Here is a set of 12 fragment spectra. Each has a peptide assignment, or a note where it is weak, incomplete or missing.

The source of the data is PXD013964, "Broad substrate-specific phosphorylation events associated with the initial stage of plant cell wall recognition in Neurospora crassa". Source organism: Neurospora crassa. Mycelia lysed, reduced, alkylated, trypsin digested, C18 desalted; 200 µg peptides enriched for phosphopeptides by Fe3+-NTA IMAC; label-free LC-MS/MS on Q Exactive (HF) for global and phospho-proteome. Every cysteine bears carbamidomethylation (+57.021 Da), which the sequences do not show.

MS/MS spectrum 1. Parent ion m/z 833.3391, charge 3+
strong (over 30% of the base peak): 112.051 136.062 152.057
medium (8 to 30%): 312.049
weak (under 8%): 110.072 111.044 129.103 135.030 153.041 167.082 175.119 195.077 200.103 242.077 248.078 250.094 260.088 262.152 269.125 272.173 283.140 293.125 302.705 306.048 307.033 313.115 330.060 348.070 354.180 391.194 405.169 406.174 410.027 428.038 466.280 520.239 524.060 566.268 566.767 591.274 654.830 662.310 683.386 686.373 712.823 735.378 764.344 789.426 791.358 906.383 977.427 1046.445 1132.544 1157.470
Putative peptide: not identified

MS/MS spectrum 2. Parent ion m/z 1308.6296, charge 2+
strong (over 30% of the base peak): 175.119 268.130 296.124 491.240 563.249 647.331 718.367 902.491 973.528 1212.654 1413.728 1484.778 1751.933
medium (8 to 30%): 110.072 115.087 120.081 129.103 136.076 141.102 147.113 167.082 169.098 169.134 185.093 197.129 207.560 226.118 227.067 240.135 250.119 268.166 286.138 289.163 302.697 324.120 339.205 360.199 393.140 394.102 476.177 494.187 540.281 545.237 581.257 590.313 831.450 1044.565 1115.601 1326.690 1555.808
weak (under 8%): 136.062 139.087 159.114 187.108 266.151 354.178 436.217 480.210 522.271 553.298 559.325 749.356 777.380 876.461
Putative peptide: SVPS[+79.9663]EPSTPVAASNPAAAAIAGVMANR
Reliability: 0.45
Other possibilities: SVPSEPST[+79.9663]PVAASNPAAAAIAGVMANR (confidence 0.25); S[+79.9663]VPSEPSTPVAASNPAAAAIAGVMANR (confidence 0.15); SVPSEPS[+79.9663]TPVAASNPAAAAIAGVMANR (confidence 0.10)
The fragments leave the site open.
Interpreted peaks, assuming the first: 175.12 y1; 289.16 y2; 360.20 y3; 491.24 y4; 590.31 y5; 647.33 y6; 718.37 y7; 831.45 y8; 902.49 y9; 973.53 y10; 1044.57 y11; 1115.60 y12; 1212.65 y13; 1326.69 y14; 1413.73 y15; 1484.78 y16; 1555.81 y17; 1751.93 y19; 876.46 y19(2+); 187.11 b2; 169.10 b2-18; 266.15 b3-18; 159.11 a2; 167.08 PS-18 internal; 169.13 VP-28 internal; 185.09 PS internal; 197.13 VP internal; 240.14 PAA internal; 268.13 PST-18 internal; 268.17 PVA internal; 286.14 PST internal; 339.21 PVAA internal; 354.18 NPAA internal; 394.10 PS[+79.9663]E internal; 540.28 PVAASN internal; 553.30 PSTPVA internal

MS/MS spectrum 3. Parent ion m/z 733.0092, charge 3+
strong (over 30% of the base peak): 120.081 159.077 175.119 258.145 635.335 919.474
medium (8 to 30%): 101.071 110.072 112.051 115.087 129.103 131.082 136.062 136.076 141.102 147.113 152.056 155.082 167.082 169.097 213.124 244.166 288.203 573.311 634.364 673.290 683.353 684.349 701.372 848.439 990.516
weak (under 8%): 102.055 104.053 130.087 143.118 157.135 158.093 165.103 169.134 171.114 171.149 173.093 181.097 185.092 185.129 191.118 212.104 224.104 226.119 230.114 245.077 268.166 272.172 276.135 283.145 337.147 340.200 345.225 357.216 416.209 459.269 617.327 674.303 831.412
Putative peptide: unassigned

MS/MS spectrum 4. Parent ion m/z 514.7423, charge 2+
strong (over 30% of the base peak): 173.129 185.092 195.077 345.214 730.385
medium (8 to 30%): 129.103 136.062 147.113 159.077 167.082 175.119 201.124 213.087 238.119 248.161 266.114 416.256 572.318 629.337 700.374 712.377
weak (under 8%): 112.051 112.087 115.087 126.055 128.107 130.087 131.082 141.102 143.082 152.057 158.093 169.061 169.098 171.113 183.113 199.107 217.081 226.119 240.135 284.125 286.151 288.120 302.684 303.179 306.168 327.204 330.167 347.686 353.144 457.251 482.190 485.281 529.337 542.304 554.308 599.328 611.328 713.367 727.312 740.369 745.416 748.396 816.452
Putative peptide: SLTGSS[+79.9663]LQR
Reliability: 0.60
Other possibilities: SLTGS[+79.9663]SLQR (confidence 0.35)
The fragments leave the site open.
Interpreted peaks, assuming the first: 175.12 y1; 303.18 y2; 416.26 y3; 727.31 y6; 201.12 b2; 158.09 y1-17; 286.15 y2-17; 485.28 y4-98; 572.32 y5-98; 629.34 y6-98; 730.39 y7-98; 183.11 b2-18; 173.13 a2; 112.09 imm. R-17

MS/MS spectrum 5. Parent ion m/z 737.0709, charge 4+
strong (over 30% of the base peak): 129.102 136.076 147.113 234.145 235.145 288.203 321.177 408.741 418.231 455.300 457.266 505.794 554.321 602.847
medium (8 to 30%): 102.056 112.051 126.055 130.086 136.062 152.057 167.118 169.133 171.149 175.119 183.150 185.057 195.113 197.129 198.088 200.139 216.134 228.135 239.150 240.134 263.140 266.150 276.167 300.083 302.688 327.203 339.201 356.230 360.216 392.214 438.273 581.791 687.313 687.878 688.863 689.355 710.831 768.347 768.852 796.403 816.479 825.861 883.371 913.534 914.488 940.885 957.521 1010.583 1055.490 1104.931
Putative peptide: KQVVVLS[+79.9663]DDDDDDEEEREEQVASSK as its M+1 isotope
Reliability: 0.99
Elemental formula: C115H187N32O56P
Interpreted peaks: 147.11 y1; 234.15 y2; 321.18 y3; 392.21 y4; 581.79 y10(2+); 710.83 y12(2+); 768.35 y13(2+); 825.86 y14(2+); 883.37 y15(2+); 940.89 y16(2+); 356.23 b3; 455.30 b4; 129.10 y1-18; 130.09 y1-17; 216.13 y2-18; 239.15 b2-18; 240.13 b2-17; 339.20 b3-17; 438.27 b4-17; 327.20 QVV internal; 102.06 imm. E; 768.85 y13(2+) 13C

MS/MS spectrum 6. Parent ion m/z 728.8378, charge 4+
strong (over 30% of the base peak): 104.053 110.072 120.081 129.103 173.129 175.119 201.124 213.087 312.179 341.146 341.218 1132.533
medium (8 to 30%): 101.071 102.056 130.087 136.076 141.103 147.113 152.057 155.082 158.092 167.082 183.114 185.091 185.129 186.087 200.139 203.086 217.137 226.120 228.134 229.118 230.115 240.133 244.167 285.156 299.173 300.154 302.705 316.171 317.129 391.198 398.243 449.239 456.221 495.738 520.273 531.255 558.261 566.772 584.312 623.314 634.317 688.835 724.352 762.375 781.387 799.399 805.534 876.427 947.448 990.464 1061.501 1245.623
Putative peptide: no peptide assigned

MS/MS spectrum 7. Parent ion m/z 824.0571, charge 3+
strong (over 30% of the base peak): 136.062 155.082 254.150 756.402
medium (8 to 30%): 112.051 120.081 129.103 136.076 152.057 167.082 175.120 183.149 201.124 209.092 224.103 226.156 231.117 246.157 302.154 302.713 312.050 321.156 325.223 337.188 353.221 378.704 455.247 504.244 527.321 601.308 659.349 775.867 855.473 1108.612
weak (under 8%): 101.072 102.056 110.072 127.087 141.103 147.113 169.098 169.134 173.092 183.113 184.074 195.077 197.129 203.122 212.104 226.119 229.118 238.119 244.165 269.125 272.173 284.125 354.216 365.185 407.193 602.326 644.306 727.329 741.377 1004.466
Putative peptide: no confident match

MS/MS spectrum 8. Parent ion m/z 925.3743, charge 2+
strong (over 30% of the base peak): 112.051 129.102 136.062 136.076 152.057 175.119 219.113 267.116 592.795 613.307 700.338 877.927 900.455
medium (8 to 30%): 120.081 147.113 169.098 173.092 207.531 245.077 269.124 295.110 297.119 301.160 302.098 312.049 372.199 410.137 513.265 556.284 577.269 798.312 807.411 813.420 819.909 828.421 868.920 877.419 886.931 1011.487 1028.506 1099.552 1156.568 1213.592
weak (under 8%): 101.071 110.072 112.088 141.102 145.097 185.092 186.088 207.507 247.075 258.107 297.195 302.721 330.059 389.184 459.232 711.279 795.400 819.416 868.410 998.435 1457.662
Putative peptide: YMDEGGAQSISGPSAGS[+79.9663]R
Reliability: 0.95
Elemental formula: C71H113N22O32PS
Error: -0.5 ppm
Interpreted peaks: 175.12 y1; 711.28 y7; 798.31 y8; 998.44 y10; 295.11 b2; 410.14 b3; 301.16 y3-98; 372.20 y4-98; 459.23 y5-98; 556.28 y6-98; 613.31 y7-98; 700.34 y8-98; 813.42 y9-98; 900.46 y10-98; 1028.51 y11-98; 1099.55 y12-98; 1156.57 y13-98; 1213.59 y14-98; 1457.66 y16-98; 267.12 a2; 185.09 PS internal; 186.09 GGA internal; 245.08 DE internal; 247.08 MD internal; 302.10 DEG internal; 101.07 imm. Q; 112.09 imm. R-17; 136.08 imm. Y

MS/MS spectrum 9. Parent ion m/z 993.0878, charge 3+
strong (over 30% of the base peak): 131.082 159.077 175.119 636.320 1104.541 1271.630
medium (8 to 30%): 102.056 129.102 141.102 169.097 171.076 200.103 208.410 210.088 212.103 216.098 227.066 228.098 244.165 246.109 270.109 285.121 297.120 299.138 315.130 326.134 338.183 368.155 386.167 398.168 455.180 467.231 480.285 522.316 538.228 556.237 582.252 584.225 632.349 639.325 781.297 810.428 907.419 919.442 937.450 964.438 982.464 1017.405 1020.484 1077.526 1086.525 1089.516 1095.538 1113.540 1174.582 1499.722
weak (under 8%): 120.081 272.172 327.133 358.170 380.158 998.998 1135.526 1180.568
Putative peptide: SASGTST[+79.9663]PNS[+79.9663]GSSRPATPPLGPVEDEYR
Reliability: 0.20
Other possibilities: SASGTST[+79.9663]PNSGSS[+79.9663]RPATPPLGPVEDEYR (confidence 0.15); SASGTST[+79.9663]PNSGS[+79.9663]SRPATPPLGPVEDEYR (confidence 0.15); SASGTST[+79.9663]PNSGSSRPAT[+79.9663]PPLGPVEDEYR (confidence 0.10); none of these (confidence 0.40)
The fragments leave the site open.
Interpreted peaks, assuming the first: 175.12 y1; 338.18 y2; 467.23 y3; 582.25 y4; 907.42 y7; 964.44 y8; 1077.53 y9; 1174.58 y10; 1271.63 y11; 636.32 y11(2+); 159.08 b2; 246.11 b3; 999.00 y19-98(2+); 1104.54 y21-98(2+); 228.10 b3-18; 285.12 b4-18; 386.17 b5-18; 131.08 a2; 141.10 PA-28 internal; 169.10 PA internal; 212.10 PN internal; 216.10 ASG internal; 102.06 imm. E

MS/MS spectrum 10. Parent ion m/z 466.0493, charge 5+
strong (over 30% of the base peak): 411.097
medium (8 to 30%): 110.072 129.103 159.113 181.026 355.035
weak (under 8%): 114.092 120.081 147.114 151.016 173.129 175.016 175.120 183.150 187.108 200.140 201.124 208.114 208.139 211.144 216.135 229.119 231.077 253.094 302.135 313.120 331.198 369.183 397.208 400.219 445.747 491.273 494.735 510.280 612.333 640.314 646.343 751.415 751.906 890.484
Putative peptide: none found

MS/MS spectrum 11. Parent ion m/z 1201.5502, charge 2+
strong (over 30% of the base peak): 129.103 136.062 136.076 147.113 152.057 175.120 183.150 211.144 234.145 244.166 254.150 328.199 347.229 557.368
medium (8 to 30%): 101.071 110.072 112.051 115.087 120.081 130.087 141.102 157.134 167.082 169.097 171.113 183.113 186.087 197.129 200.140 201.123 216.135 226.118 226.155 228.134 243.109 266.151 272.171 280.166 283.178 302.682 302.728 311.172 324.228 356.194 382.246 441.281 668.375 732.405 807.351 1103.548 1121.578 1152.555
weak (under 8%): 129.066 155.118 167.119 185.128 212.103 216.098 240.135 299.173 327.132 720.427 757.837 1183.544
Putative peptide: no peptide assigned

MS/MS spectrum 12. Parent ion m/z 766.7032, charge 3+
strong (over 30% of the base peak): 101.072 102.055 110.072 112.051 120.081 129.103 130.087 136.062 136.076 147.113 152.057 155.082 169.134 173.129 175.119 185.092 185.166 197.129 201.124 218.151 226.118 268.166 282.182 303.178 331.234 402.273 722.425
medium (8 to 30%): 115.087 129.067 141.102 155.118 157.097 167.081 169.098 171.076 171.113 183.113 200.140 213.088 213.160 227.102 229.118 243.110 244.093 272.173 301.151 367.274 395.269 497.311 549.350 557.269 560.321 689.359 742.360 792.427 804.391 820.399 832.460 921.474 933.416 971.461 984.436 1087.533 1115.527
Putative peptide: no peptide assigned